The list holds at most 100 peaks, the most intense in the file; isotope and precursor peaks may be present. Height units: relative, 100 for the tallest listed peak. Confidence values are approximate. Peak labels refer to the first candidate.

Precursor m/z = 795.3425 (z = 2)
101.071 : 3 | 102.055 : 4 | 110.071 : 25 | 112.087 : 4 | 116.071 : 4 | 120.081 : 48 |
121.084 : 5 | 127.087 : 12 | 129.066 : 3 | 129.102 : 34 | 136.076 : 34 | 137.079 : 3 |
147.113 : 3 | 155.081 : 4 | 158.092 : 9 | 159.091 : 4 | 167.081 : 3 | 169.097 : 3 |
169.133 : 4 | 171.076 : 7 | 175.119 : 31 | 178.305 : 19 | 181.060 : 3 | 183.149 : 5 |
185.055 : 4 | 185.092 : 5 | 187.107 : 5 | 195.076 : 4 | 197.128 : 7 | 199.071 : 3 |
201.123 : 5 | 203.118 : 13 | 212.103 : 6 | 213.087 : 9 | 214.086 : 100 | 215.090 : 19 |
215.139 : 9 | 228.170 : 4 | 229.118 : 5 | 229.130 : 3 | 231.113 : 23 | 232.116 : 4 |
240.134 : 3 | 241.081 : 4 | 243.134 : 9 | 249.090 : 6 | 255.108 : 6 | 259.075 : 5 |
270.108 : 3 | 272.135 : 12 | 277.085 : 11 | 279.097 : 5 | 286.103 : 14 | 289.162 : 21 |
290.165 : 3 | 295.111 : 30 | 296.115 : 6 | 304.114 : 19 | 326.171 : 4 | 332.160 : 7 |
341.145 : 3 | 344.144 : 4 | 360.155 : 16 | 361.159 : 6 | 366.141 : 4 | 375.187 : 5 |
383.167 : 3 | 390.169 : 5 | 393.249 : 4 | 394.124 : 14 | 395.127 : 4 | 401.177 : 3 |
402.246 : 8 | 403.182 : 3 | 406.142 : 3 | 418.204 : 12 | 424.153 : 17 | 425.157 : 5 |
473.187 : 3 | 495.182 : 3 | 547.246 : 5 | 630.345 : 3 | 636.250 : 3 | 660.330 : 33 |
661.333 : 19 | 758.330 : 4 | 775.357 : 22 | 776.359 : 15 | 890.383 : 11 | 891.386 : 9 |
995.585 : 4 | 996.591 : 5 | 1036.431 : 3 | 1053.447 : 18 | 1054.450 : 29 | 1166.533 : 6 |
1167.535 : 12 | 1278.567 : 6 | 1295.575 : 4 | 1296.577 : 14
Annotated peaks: {"102.055": "Imm-E", "112.087": "Imm-R-NH3", "120.081": "Imm-F", "121.084": "Imm-F 13C", "136.076": "Imm-Y", "137.079": "Imm-Y 13C", "158.092": "y1-NH3", "175.119": "y1", "231.113": "b2-CH4SO", "232.116": "b2-CH4SO 13C", "272.135": "y2-NH3", "289.162": "y2", "290.165": "y2 13C", "295.111": "b2", "296.115": "b2 13C", "344.144": "int. DDL", "360.155": "b3-CH4SO", "361.159": "b3-CH4SO 13C", "390.169": "int. M[+15.9949]EI", "394.124": "int. YDD", "395.127": "int. YDD 13C", "401.177": "y3-NH3", "406.142": "b3-H2O", "418.204": "y3", "424.153": "b3", "425.157": "b3 13C", "473.187": "int. DDLE", "547.246": "y4", "660.330": "y5", "661.333": "y5 13C", "758.330": "y6-NH3", "775.357": "y6", "776.359": "y6 13C", "890.383": "y7", "891.386": "y7 13C", "1036.431": "y8-NH3", "1053.447": "y8", "1166.533": "y9", "1295.575": "y10"}
Assignment: FM[+15.9949]EIYDDLEENR (confidence 0.99)
Modifications: oxidation on M2
Elemental formula: C68H100N16O26S
Theoretical neutral mass: 1588.6715 Da
Intensity explained: 47%
Bond coverage: 10 of 11
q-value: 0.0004
Taxon: Scylla paramamosain
Order not fixed by the main ion series: F1-M2

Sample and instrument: The sample analysed here came from Scylla paramamosain. Peptides were generated by digestion with trypsin. The instrument in this experiment was Orbitrap Fusion Lumos; ions were fragmented by HCD.